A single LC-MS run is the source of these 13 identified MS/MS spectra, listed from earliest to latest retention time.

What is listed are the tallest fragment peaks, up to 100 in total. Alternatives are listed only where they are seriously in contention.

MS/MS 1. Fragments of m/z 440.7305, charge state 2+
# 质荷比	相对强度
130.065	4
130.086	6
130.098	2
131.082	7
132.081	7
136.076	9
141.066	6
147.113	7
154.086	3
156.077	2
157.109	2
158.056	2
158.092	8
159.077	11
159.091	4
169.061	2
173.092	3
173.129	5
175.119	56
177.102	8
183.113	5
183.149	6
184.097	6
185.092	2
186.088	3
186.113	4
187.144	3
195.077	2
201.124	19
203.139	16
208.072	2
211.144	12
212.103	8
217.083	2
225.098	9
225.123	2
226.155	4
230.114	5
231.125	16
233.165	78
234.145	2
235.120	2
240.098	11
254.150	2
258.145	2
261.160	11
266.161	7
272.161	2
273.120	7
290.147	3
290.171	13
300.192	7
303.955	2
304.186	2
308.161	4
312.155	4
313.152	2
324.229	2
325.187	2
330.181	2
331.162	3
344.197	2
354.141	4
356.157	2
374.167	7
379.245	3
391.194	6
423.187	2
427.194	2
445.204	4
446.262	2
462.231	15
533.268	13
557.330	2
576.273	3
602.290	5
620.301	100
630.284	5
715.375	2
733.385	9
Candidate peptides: {"FLSAATDR": "secure"}
Annotated peaks: 131.082 [internal SA-CO] | 141.066 [internal SA-H2O] | 157.109 [y1-H2O+] | 158.092 [y1-NH3+] | 159.077 [internal SA] | 173.092 [internal AT] | 173.129 [internal LS-CO] | 175.119 [y1+] | 183.113 [internal LS-H2O] | 201.124 [internal LS] | 212.103 [internal SAA-H2O] | 217.083 [internal TD] | 230.114 [internal SAA] | 233.165 [a2+] | 254.150 [internal LSA-H2O] | 261.160 [b2+] | 272.161 [internal LSA] | 273.120 [y2-NH3+] | 290.147 [y2+] | 330.181 [b3-H2O+] | 331.162 [internal SAAT] | 374.167 [y3-NH3+] | 391.194 [y3+] | 445.204 [y4-NH3+] | 462.231 [y4+] | 533.268 [y5+] | 602.290 [y6-H2O+] | 620.301 [y6+] | 715.375 [y7-H2O+] | 733.385 [y7+]

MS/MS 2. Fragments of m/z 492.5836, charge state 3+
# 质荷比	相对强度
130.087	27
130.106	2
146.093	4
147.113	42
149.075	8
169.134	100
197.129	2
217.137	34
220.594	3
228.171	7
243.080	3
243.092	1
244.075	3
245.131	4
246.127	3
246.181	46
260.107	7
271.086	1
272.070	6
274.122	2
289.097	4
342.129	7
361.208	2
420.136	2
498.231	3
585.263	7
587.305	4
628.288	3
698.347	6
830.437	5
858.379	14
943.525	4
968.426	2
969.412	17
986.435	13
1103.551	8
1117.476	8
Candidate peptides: {"LMQC(+57.02)LSRPEDVK": "secure"}
Annotated peaks: 130.087 [y1-NH3+] | 147.113 [y1+] | 217.137 [a2+] | 228.171 [y2-H2O+] | 245.131 [b2+] | 246.127 [internal C(+57.02)L-CO] | 246.181 [y2+] | 260.107 [internal MQ] | 274.122 [internal C(+57.02)L] | 289.097 [internal QC(+57.02)] | 342.129 [internal PED] | 361.208 [y3+] | 420.136 [internal MQC(+57.02)] | 498.231 [internal RPED] | 587.305 [y5+] | 830.437 [y7+] | 943.525 [y8+] | 1103.551 [y9+]

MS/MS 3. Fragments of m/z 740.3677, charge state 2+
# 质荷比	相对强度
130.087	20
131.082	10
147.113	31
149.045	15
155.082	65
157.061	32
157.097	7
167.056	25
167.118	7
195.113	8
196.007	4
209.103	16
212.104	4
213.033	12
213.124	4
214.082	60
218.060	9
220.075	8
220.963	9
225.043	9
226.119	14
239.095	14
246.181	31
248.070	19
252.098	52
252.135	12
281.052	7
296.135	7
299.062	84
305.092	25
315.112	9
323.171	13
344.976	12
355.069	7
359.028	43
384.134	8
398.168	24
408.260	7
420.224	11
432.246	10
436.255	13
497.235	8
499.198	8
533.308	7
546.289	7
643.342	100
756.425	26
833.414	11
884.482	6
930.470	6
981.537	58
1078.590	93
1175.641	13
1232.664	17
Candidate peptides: {"SC(+57.02)GPPPQLPNGEVK": "secure"}
Annotated peaks: 130.087 [y1-NH3+] | 147.113 [y1+] | 155.082 [internal GP] | 167.118 [internal PP-CO] | 195.113 [internal PP] | 212.104 [internal PN] | 218.060 [internal C(+57.02)G] | 220.075 [a2+] | 226.119 [internal PQ] | 246.181 [y2+] | 248.070 [b2+] | 252.135 [internal GPP] | 305.092 [b3+] | 315.112 [internal C(+57.02)GP] | 323.171 [internal PPQ] | 384.134 [b4-H2O+] | 398.168 [internal PNGE] | 420.224 [internal PPPQ] | 432.246 [y4+] | 436.255 [internal PPQL] | 497.235 [internal PNGEV] | 499.198 [b5+] | 533.308 [internal PPPQL] | 546.289 [y5+] | 643.342 [y6+] | 756.425 [y7+] | 884.482 [y8+] | 981.537 [y9+] | 1078.590 [y10+] | 1175.641 [y11+] | 1232.664 [y12+]

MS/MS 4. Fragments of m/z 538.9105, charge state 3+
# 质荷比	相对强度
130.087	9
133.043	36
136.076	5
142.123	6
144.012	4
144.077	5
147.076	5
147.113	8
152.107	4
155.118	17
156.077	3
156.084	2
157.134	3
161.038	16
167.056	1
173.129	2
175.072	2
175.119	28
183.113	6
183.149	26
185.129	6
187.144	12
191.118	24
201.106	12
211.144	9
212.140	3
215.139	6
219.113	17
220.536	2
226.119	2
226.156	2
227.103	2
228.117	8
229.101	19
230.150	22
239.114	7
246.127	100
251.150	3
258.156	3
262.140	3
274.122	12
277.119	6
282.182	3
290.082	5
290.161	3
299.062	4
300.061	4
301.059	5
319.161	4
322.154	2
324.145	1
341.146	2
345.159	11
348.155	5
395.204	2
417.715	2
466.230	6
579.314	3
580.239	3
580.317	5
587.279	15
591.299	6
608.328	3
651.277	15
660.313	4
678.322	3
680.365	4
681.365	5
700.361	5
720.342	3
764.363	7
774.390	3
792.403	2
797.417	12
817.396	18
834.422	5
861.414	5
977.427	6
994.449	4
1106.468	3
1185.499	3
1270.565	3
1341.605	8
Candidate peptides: {"C(+57.02)LAFEC(+57.02)PENYRR": "secure"}
Annotated peaks: 133.043 [a1+] | 136.076 [Imm-Y] | 175.119 [y1+] | 246.127 [a2+] | 274.122 [b2+] | 341.146 [internal PEN] | 345.159 [b3+] | 348.155 [internal AFE] | 417.715 [y6++] | 591.299 [y4-NH3+] | 608.328 [y4+] | 660.313 [internal PENYR] | 720.342 [y5-NH3+] | 817.396 [y6-NH3+] | 834.422 [y6+] | 977.427 [y7-NH3+] | 994.449 [y7+] | 1106.468 [y8-NH3+] | 1270.565 [y9+] | 1341.605 [y10+]
Probably mixed in: LTPLAEEM(+15.99)R [z=2] - 215.139 [b2+] | 322.154 [y2+] | 580.239 [y4+] | 651.277 [y5+] | 764.363 [y6+] | 861.414 [y7+]

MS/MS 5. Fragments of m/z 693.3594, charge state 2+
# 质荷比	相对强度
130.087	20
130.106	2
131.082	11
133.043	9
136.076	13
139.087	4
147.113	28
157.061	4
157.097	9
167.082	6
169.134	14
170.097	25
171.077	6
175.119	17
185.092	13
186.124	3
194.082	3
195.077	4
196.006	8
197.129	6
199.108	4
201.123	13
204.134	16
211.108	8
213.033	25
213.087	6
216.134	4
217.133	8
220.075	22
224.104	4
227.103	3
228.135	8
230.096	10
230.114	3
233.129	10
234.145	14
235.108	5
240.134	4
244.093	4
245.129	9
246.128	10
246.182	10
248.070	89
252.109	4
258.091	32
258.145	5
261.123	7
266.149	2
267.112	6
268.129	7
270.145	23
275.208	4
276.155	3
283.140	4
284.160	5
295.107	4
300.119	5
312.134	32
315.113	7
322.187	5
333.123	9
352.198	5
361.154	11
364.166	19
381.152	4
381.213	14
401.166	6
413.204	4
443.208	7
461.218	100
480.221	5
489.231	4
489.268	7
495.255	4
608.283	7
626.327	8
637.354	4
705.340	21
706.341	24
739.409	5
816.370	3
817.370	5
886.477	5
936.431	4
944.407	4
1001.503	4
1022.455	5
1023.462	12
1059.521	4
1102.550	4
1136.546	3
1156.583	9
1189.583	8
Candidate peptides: {"VPSTDFLHNEVK": "probable"}
Annotated peaks: 130.087 [y1-NH3+] | 147.113 [y1+] | 169.134 [a2+] | 197.129 [b2+] | 246.182 [y2+] | 266.149 [b3-H2O+] | 284.160 [b3+] | 489.268 [y4+] | 626.327 [y5+] | 739.409 [y6+] | 886.477 [y7+] | 1001.503 [y8+] | 1102.550 [y9+] | 1189.583 [y10+]
Probably mixed in: SC(+57.02)ISTEPFPC(+57.02)GK [z=2] - 204.134 [y2+] | 248.070 [b2+] | 361.154 [b3+] | 364.166 [y3+] | 461.218 [y4+] | 608.283 [y5+] | 705.340 [y6+] | 1022.455 [y9+]

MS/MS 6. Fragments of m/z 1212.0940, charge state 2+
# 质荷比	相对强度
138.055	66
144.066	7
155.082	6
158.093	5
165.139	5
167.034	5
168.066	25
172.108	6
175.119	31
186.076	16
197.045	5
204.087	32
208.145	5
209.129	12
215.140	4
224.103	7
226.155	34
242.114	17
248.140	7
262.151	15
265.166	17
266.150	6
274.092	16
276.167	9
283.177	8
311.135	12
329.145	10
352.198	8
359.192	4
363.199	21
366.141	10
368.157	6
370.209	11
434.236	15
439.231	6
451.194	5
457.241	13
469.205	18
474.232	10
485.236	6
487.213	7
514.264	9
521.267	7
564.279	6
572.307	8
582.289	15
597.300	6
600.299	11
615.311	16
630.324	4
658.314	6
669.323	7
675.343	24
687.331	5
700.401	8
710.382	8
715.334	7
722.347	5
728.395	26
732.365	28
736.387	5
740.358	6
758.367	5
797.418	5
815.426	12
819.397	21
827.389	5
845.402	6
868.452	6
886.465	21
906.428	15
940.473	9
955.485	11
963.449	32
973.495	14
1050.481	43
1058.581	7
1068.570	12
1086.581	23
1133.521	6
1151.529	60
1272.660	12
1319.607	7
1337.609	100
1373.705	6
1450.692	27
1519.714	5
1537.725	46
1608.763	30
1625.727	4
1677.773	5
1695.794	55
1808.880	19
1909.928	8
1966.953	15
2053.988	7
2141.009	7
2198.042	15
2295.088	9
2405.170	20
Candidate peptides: {"KPGSSGTLSASIWTSGSSGPGSASTR": "secure"}
Annotated peaks: 155.082 [internal PG] | 158.093 [y1-NH3+] | 175.119 [y1+] | 208.145 [b2-H2O+] | 209.129 [b2-NH3+] | 215.140 [internal TL] | 224.103 [internal PGS-H2O] | 226.155 [b2+] | 242.114 [internal PGS] | 265.166 [b3-H2O+] | 266.150 [b3-NH3+] | 276.167 [y2+] | 283.177 [b3+] | 329.145 [internal PGSS] | 352.198 [b4-H2O+] | 359.192 [internal SGTL] | 363.199 [y3+] | 370.209 [b4+] | 434.236 [y4+] | 439.231 [b5-H2O+] | 457.241 [b5+] | 487.213 [internal PGSSGT] | 514.264 [b6+] | 521.267 [y5+] | 597.300 [b7-H2O+] | 615.311 [b7+] | 658.314 [y7-NH3+] | 675.343 [y7+] | 700.401 [a8+] | 710.382 [b8-H2O+] | 715.334 [y8-NH3+] | 728.395 [b8+] | 732.365 [y8+] | 797.418 [b9-H2O+] | 815.426 [b9+] | 819.397 [y9+] | 868.452 [b10-H2O+] | 886.465 [b10+] | 906.428 [y10+] | 955.485 [b11-H2O+] | 963.449 [y11+] | 973.495 [b11+] | 1050.481 [y12+] | 1058.581 [a12+] | 1068.570 [b12-H2O+] | 1086.581 [b12+] | 1133.521 [y13-H2O+] | 1151.529 [y13+] | 1272.660 [b13+] | 1319.607 [y14-H2O+] | 1337.609 [y14+] | 1373.705 [b14+] | 1450.692 [y15+] | 1519.714 [y16-H2O+] | 1537.725 [y16+] | 1608.763 [y17+] | 1677.773 [y18-H2O+] | 1695.794 [y18+] | 1808.880 [y19+] | 1909.928 [y20+] | 1966.953 [y21+] | 2053.988 [y22+] | 2141.009 [y23+] | 2198.042 [y24+] | 2295.088 [y25+]

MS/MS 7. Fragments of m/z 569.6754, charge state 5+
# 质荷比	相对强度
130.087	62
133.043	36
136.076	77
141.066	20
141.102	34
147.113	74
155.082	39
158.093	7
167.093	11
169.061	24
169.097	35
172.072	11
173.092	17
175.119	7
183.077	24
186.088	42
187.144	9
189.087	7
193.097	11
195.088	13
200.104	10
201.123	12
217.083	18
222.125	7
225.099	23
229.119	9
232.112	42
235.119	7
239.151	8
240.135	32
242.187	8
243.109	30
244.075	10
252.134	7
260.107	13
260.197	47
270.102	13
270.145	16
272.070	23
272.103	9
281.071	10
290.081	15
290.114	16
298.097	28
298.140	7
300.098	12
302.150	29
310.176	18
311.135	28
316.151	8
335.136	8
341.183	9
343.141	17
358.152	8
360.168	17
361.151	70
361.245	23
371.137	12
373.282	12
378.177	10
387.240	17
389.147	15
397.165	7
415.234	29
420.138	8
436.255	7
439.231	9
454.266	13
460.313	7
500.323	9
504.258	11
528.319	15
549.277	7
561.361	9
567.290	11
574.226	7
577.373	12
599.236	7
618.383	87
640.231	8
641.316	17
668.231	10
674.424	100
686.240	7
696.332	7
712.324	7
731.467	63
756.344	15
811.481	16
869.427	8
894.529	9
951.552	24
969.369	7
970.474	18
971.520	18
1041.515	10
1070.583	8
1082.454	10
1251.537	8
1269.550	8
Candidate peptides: {"EAQKQEYGHSEVVEC(+57.02)VC(+57.02)HPGFLLK": "probable"}
Annotated peaks: 130.087 [y1-NH3+] | 133.043 [Imm-C(cam)] | 136.076 [Imm-Y] | 147.113 [y1+] | 173.092 [a2+] | 183.077 [b2-H2O+] | 187.144 [y3++] | 242.187 [y2-H2O+] | 260.197 [y2+] | 298.140 [internal SEV-H2O] | 302.150 [internal PGF] | 311.135 [b3-H2O+] | 316.151 [internal SEV] | 358.152 [internal YGH] | 371.137 [internal VEC(+57.02)-H2O] | 373.282 [y3+] | 389.147 [internal VEC(+57.02)] | 397.165 [internal VC(+57.02)H] | 415.234 [internal PGFL] | 420.138 [internal C(+57.02)VC(+57.02)] | 439.231 [b4-H2O+] | 528.319 [internal PGFLL] | 567.290 [b5-H2O+] | 577.373 [y5+] | 674.424 [y6+] | 696.332 [b6-H2O+] | 811.481 [y7+] | 971.520 [y8+] | 1070.583 [y9+] | 1269.550 [b11-H2O+]
Probably mixed in: ANGYLGTVTIK [z=2] - 186.088 [b2+] | 243.109 [b3+] | 361.245 [y3+] | 460.313 [y4+] | 561.361 [y5+] | 618.383 [y6+] | 731.467 [y7+] | 894.529 [y8+] | 951.552 [y9+]

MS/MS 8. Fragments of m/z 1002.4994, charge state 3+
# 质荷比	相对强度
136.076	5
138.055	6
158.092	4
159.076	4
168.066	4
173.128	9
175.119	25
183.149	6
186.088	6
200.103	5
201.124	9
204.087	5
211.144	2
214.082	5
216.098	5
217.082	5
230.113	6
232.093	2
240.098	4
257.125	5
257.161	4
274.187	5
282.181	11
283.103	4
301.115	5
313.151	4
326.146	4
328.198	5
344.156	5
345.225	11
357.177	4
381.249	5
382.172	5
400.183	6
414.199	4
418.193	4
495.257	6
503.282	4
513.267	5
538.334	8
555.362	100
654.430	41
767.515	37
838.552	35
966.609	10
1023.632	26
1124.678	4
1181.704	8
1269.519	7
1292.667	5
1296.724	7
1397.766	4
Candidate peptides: {"LSSGSVSETQNFEQNTDGTGQAIVPIAVR": "secure"}
Annotated peaks: 158.092 [y1-NH3+] | 159.076 [internal GT] | 173.128 [a2+] | 175.119 [y1+] | 183.149 [internal PI-CO] | 186.088 [internal GQ] | 200.103 [internal QA] | 201.124 [b2+] | 211.144 [internal PI] | 214.082 [internal SSG-H2O] | 216.098 [internal NT] | 217.082 [internal SE] | 230.113 [internal TQ] | 232.093 [internal SSG] | 257.125 [internal GQA] | 257.161 [y2-NH3+] | 274.187 [y2+] | 282.181 [internal PIA] | 326.146 [internal TQN-H2O] | 328.198 [y3-NH3+] | 344.156 [internal TQN] | 345.225 [y3+] | 381.249 [internal AIVP] | 414.199 [b5-H2O+] | 513.267 [b6-H2O+] | 538.334 [y5-NH3+] | 555.362 [y5+] | 654.430 [y6+] | 767.515 [y7+] | 838.552 [y8+] | 966.609 [y9+] | 1023.632 [y10+] | 1124.678 [y11+] | 1181.704 [y12+] | 1296.724 [y13+] | 1397.766 [y14+]

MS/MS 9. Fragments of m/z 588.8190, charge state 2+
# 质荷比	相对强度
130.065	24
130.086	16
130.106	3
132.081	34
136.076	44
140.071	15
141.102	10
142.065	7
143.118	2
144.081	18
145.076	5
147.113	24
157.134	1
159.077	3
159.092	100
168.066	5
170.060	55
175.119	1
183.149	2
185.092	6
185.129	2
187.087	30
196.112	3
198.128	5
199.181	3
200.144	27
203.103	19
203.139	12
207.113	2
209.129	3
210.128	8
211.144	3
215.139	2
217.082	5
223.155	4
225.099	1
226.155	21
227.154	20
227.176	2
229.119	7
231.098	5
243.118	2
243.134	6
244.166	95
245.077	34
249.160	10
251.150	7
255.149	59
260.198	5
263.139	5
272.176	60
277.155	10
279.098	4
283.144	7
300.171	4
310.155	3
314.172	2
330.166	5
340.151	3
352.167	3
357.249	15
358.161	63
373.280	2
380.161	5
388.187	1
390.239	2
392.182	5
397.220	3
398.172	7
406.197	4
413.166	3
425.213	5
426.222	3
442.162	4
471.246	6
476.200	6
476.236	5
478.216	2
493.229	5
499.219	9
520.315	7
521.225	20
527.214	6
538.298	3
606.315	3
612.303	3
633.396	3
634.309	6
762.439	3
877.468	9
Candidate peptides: {"WIDELYLPK": "secure"}
Annotated peaks: 130.086 [y1-NH3+] | 136.076 [Imm-Y] | 147.113 [y1+] | 159.092 [Imm-W] | 226.155 [y2-H2O+] | 244.166 [y2+] | 272.176 [a2+] | 300.171 [b2+] | 340.151 [internal IDE-H2O] | 357.249 [y3+] | 358.161 [internal IDE] | 388.187 [internal ELY-H2O] | 390.239 [internal LYL] | 406.197 [internal ELY] | 471.246 [internal IDEL] | 520.315 [y4+] | 521.225 [internal DELY] | 633.396 [y5+] | 762.439 [y6+] | 877.468 [y7+]

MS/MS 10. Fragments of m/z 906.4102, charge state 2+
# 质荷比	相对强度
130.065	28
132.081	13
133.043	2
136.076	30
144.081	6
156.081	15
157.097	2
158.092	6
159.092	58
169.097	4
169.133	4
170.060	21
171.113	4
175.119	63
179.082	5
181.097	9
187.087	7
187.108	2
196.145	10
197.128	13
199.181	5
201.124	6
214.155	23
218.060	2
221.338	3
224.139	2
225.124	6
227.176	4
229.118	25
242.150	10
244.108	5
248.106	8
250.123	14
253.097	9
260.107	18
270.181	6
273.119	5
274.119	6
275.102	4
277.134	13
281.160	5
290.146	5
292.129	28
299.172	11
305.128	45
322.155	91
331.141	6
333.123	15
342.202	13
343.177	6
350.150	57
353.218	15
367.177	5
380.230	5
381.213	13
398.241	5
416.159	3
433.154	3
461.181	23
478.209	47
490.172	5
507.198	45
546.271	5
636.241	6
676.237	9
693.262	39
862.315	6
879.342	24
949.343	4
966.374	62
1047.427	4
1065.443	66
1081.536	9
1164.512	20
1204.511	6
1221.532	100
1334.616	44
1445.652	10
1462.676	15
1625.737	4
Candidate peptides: {"WYQIGVVSWGEGC(+57.02)DR": "secure"}
Annotated peaks: 133.043 [Imm-C(cam)] | 136.076 [Imm-Y] | 157.097 [internal GV] | 158.092 [y1-NH3+] | 159.092 [Imm-W] | 169.097 [internal VS-H2O] | 171.113 [internal IG] | 175.119 [y1+] | 187.108 [internal VS] | 214.155 [internal QI-CO] | 218.060 [internal GC(+57.02)] | 242.150 [internal QI] | 244.108 [internal WG] | 270.181 [internal IGV] | 273.119 [y2-NH3+] | 274.119 [internal SW] | 290.146 [y2+] | 292.129 [internal YQ] | 299.172 [internal QIG] | 322.155 [a2+] | 331.141 [internal SWG] | 350.150 [b2+] | 398.241 [internal QIGV] | 433.154 [y3-NH3+] | 461.181 [b3-NH3+] | 478.209 [b3+] | 490.172 [y4-NH3+] | 507.198 [y4+] | 636.241 [y5+] | 676.237 [y6-NH3+] | 693.262 [y6+] | 862.315 [y7-NH3+] | 879.342 [y7+] | 949.343 [y8-NH3+] | 966.374 [y8+] | 1047.427 [y9-H2O+] | 1065.443 [y9+] | 1164.512 [y10+] | 1204.511 [y11-NH3+] | 1221.532 [y11+] | 1334.616 [y12+] | 1445.652 [y13-NH3+] | 1462.676 [y13+] | 1625.737 [y14+]

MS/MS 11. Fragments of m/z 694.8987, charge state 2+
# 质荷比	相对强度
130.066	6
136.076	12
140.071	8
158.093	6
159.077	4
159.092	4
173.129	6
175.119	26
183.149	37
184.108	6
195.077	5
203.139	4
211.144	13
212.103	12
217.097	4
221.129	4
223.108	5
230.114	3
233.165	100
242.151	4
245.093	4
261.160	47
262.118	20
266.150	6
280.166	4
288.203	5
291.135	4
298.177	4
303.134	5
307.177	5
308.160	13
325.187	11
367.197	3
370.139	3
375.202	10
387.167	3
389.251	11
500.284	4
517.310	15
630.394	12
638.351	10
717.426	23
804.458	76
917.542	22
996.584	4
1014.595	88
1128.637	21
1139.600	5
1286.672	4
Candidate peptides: {"LFNPLSSLQTLR": "secure"}
Annotated peaks: 158.093 [y1-NH3+] | 175.119 [y1+] | 183.149 [internal PL-CO] | 184.108 [internal NP-CO] | 211.144 [internal PL] | 212.103 [internal NP] | 230.114 [internal QT] | 233.165 [a2+] | 242.151 [internal LQ] | 261.160 [b2+] | 262.118 [internal FN] | 280.166 [internal PLS-H2O] | 288.203 [y2+] | 298.177 [internal PLS] | 325.187 [internal NPL] | 375.202 [b3+] | 389.251 [y3+] | 500.284 [y4-NH3+] | 517.310 [y4+] | 630.394 [y5+] | 638.351 [y11++] | 717.426 [y6+] | 804.458 [y7+] | 917.542 [y8+] | 996.584 [y9-H2O+] | 1014.595 [y9+] | 1128.637 [y10+]

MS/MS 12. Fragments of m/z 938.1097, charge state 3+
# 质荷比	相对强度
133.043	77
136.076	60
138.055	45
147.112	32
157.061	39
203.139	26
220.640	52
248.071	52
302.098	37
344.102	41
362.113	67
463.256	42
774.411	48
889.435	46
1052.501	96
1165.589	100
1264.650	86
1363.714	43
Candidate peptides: {"C(+57.02)SNC(+57.02)LETAVDGELVVLYDVNREEK": "probable"}
Annotated peaks: 133.043 [a1+] | 136.076 [Imm-Y] | 147.112 [y1+] | 248.071 [b2+] | 302.098 [internal DGE] | 344.102 [b3-H2O+] | 362.113 [b3+] | 774.411 [y6+] | 889.435 [y7+] | 1052.501 [y8+] | 1165.589 [y9+] | 1264.650 [y10+] | 1363.714 [y11+]

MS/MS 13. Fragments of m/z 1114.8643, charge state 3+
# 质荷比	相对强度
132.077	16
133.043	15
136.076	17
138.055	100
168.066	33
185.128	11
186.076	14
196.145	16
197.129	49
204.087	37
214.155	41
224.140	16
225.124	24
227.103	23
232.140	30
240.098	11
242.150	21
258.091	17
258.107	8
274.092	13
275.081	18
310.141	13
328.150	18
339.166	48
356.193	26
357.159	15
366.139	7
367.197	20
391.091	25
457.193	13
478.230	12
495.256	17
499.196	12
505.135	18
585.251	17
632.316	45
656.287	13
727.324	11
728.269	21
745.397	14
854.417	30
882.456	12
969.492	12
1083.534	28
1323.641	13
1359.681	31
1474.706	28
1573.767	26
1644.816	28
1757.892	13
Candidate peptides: {"QLNC(+57.02)DDPETEQAALLAVDYINSHIHQGYK": "secure"}
Annotated peaks: 133.043 [Imm-C(cam)] | 136.076 [Imm-Y] | 185.128 [internal AL] | 214.155 [a2+] | 224.140 [b2-H2O+] | 225.124 [b2-NH3+] | 227.103 [internal PE] | 240.098 [internal EQ-H2O] | 242.150 [b2+] | 258.107 [internal EQ] | 275.081 [internal NC(+57.02)] | 310.141 [internal PET-H2O] | 328.150 [internal PET] | 339.166 [b3-NH3+] | 356.193 [b3+] | 367.197 [y3+] | 391.091 [internal C(+57.02)DD] | 457.193 [internal PETE] | 478.230 [y4-NH3+] | 495.256 [y4+] | 499.196 [b4-NH3+] | 505.135 [internal NC(+57.02)DD] | 585.251 [internal PETEQ] | 632.316 [y5+] | 656.287 [internal PETEQA] | 728.269 [b6-H2O+] | 745.397 [y6+] | 882.456 [y7+] | 969.492 [y8+] | 1083.534 [y9+] | 1359.681 [y11+] | 1474.706 [y12+] | 1573.767 [y13+] | 1644.816 [y14+] | 1757.892 [y15+]

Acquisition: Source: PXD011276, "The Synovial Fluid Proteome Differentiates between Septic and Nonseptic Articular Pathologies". The sample derives from Equus caballus. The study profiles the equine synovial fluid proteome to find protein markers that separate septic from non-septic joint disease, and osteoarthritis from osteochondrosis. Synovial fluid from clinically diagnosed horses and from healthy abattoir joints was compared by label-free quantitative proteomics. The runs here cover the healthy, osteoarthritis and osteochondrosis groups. Synovial fluid treated with hyaluronidase, low-abundance proteins enriched with ProteoMiner beads, on-bead trypsin digestion with RapiGest; nano-LC C18 2 h gradient, Q Exactive HF positive DDA top12 HCD; Progenesis QI label-free quantification. The sample: material: synovial fluid; health: osteochondrosis; extract: ProteoMiner low-abundance protein enrichment, on-bead tryptic digest. Enzymatic digestion was performed using trypsin.